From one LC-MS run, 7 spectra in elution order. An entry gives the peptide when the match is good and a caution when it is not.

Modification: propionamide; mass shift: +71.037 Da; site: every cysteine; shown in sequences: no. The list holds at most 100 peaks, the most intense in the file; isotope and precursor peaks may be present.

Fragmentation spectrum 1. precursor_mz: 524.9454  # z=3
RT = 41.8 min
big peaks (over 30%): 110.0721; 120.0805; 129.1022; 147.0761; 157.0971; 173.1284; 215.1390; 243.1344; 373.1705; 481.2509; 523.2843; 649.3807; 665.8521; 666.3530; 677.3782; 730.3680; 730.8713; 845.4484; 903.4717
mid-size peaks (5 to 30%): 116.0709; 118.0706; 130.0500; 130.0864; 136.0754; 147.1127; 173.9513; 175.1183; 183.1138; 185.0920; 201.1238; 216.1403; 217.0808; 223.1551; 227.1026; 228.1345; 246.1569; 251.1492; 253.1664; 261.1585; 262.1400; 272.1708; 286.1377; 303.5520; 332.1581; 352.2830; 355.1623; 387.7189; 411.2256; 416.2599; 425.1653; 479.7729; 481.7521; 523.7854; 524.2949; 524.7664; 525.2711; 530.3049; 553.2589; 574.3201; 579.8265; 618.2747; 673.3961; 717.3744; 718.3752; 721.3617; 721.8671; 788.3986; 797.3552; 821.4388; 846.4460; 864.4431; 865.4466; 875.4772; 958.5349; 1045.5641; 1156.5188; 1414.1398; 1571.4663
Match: LEGDLSLGDKEVAAR - almost certain, 99%
Calculated mass: 1571.8155 Da | Residues the ladder does not order: G3-D4, G8-D9, K10-E11, V12-A13
Assignments:
mz,ion
175.1183,y1
246.1569,y2
416.2599,y4
673.3961,y6
845.4484,y8
958.5349,y9
479.7729,y9²⁺
1045.5641,y10
523.2843,y10²⁺
579.8265,y11²⁺
665.8521,y13²⁺
730.3680,y14²⁺
243.1344,b2
721.3617,y14-H2O²⁺
215.1390,a2
286.1377,int GDL
216.1403,a2 13C
523.7854,y10²⁺ 13C
666.3530,y13²⁺ 13C
721.8671,y14-H2O²⁺ 13C
730.8713,y14²⁺ 13C
846.4460,y8 13C
Probably co-isolated: IRPYFPEQ, 2+, precursor 525.27. Ions: y1 147.0761, y3 373.1705, b4 530.3049, b5 677.3782, b7 903.4717

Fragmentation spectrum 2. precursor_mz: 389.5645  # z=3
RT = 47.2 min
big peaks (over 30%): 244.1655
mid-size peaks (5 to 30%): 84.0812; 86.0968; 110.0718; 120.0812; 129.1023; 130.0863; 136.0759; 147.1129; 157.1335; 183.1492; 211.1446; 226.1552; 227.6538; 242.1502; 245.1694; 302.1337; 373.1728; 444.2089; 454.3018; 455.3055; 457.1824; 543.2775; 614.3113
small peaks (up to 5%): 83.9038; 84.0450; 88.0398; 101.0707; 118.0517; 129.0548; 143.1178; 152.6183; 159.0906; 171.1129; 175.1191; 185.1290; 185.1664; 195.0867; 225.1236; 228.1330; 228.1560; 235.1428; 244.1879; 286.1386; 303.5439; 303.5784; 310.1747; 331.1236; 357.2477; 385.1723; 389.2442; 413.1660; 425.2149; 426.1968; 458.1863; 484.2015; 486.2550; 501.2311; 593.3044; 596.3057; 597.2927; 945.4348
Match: LQSDVAVPIPK - almost certain, 99%
Calculated mass: 1165.6707 Da | Residues the ladder does not order: L1-Q2, S3-D4
Assignments:
mz,ion
147.1129,y1
244.1655,y2
357.2477,y3
454.3018,y4
227.6538,y4²⁺
242.1502,b2
444.2089,b4
543.2775,b5
614.3113,b6
129.1023,y1-H2O
130.0863,y1-NH3
226.1552,y2-H2O
225.1236,b2-NH3
426.1968,b4-H2O
596.3057,b6-H2O
597.2927,b6-NH3
143.1178,int VA-CO
171.1129,int VA
183.1492,int PI-CO
211.1446,int PI
286.1386,int DVA
302.1337,int SDV
331.1236,int QSD
373.1728,int SDVA
84.0450,Q-NH3 immonium
84.0812,K-NH3 immonium
86.0968,L/I immonium
88.0398,D immonium
101.0707,Q immonium
228.1560,y4²⁺ 13C
245.1694,y2 13C
455.3055,y4 13C

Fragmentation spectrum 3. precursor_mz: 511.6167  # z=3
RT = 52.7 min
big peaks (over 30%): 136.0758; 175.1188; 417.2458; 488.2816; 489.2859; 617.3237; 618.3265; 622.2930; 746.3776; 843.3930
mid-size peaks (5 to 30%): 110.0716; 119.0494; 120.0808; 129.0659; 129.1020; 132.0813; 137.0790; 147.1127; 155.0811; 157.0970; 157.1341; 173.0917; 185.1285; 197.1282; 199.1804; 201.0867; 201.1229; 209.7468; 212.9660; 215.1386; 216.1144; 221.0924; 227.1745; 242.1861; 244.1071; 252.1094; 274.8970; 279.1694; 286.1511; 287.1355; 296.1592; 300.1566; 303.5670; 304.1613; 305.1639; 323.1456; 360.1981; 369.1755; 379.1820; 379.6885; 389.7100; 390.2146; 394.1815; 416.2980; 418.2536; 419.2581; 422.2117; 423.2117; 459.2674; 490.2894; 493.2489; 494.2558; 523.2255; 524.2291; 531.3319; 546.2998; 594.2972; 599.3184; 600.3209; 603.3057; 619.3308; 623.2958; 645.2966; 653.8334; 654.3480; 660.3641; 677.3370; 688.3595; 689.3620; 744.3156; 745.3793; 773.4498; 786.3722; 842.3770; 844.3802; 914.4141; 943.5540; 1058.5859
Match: ILTM(ox)DGLIEDIKR - almost certain, 99%
Calculated mass: 1531.8280 Da | Residues the ladder does not order: G6-L7, I11-K12
Assignments:
mz,ion
175.1188,y1
416.2980,y3
531.3319,y4
660.3641,y5
773.4498,y6
943.5540,y8
1058.5859,y9
603.3057,y10²⁺
653.8334,y11²⁺
227.1745,b2
594.2972,y10-H2O²⁺
199.1804,a2
Probably co-isolated: VGGHAAEYGAEALER, 3+, precursor 510.58. Ions: b2 157.0970, y2 304.1613, y3 417.2458, b5 422.2117, y4 488.2816, b6 493.2489, y5 617.3237, b7 622.2930, y6 688.3595, y7 745.3793, b9 842.3770

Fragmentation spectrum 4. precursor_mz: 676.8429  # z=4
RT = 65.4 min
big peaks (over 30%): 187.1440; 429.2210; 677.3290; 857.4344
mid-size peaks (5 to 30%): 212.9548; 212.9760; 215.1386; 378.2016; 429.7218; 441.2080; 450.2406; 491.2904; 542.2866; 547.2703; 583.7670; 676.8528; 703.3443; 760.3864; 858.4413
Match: TIYISGQLGM(ox)DPASGQLVPGGVAEEAK - about even, 60%
Assignments:
mz,ion
547.2703,y5
760.3864,y8
857.4344,y9
429.2210,y9²⁺
215.1386,b2
378.2016,b3
491.2904,b4
187.1440,a2
441.2080,int PASGQ
429.7218,y9²⁺ 13C
858.4413,y9 13C

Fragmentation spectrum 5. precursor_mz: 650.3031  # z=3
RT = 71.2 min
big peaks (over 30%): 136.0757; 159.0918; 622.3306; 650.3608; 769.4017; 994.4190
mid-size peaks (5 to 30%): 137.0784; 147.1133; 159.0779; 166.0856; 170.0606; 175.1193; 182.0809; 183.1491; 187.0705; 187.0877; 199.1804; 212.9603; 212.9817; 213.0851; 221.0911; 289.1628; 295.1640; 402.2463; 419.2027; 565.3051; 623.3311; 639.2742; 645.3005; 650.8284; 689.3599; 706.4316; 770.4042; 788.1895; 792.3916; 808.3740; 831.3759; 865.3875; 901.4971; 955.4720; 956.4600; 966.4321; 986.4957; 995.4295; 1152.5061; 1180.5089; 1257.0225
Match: FRDPEYGEWFGYLNR - almost certain, 99%
Calculated mass: 1947.8904 Da | Residues the ladder does not order: F1-D3, P4-E5
Assignments:
mz,ion
175.1193,y1
289.1628,y2
402.2463,y3
565.3051,y4
622.3306,y5
769.4017,y6
955.4720,y7
419.2027,b3
645.3005,b5
808.3740,b6
865.3875,b7
994.4190,b8
1180.5089,b9
966.4321,a8
1152.5061,a9
159.0779,int GE-CO
187.0705,int GE
221.0911,int YG
136.0757,Y immonium
159.0918,W immonium
137.0784,Y immonium 13C
623.3311,y5 13C
770.4042,y6 13C
995.4295,b8 13C

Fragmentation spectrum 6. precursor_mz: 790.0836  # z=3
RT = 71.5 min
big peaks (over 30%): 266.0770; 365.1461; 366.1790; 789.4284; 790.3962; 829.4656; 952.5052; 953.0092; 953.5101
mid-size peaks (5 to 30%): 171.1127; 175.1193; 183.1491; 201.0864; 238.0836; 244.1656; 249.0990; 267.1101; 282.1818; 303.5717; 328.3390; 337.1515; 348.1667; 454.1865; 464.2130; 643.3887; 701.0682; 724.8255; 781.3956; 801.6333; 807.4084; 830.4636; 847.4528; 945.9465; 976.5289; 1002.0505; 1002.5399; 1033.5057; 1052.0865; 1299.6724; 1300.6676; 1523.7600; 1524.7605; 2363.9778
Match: EHVVPIAVSHNDQIWQIQVR - highly likely, 90%
Calculated mass: 2367.2448 Da | Residues the ladder does not order: E1-H2, P5-I6, A7-V8, S9-H10, N11-I14, Q16-V19
Assignments:
mz,ion
175.1193,y1
643.3887,y5
829.4656,y6
1299.6724,y10
1523.7600,y12
847.4528,y14²⁺
952.5052,y16²⁺
1002.0505,y17²⁺
267.1101,b2
366.1790,b3
249.0990,b2-H2O
348.1667,b3-H2O
282.1818,int PIA
830.4636,y6 13C
953.0092,y16²⁺ 13C
953.5101,y16²⁺ 13C2
1300.6676,y10 13C
1524.7605,y12 13C

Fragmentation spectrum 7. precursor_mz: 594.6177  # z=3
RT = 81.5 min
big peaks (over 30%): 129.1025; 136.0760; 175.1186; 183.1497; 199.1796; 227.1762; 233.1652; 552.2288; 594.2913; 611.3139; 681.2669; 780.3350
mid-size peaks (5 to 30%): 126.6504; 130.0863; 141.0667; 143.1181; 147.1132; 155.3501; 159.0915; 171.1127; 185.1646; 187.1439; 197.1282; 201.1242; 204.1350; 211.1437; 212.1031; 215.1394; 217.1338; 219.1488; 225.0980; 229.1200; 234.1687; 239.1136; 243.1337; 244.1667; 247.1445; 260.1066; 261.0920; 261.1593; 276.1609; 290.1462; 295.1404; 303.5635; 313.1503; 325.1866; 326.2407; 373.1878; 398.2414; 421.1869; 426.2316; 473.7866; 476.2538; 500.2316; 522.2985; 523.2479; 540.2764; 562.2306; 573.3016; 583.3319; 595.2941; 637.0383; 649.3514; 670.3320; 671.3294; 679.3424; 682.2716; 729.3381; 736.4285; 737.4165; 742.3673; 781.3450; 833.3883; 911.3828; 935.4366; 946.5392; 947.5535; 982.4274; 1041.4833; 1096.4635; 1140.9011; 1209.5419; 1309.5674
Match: FIPGSALNAMVEMMDR - almost certain, 99%
Calculated mass: 1780.8310 Da | Residues the ladder does not order: F1-I2, P3-A6
Assignments:
mz,ion
175.1186,y1
290.1462,y2
421.1869,y3
552.2288,y4
681.2669,y5
780.3350,y6
911.3828,y7
982.4274,y8
1096.4635,y9
1209.5419,y10
261.1593,b2
573.3016,b6
233.1652,a2
313.1503,int PGSA
426.2316,int PGSAL
540.2764,int PGSALN
234.1687,a2 13C
682.2716,y5 13C
781.3450,y6 13C

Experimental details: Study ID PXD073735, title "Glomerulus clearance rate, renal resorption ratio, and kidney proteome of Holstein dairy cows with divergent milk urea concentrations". The material is from Bos taurus. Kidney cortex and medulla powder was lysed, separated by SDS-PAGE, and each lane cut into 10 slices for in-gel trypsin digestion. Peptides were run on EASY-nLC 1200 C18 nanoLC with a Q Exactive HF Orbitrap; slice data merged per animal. Experimental condition: strain: German Holstein; material: kidney cortex and medulla; medium: total mixed ration, 15% crude protein. Proteolytic enzyme: trypsin. Acquired on Q Exactive HF.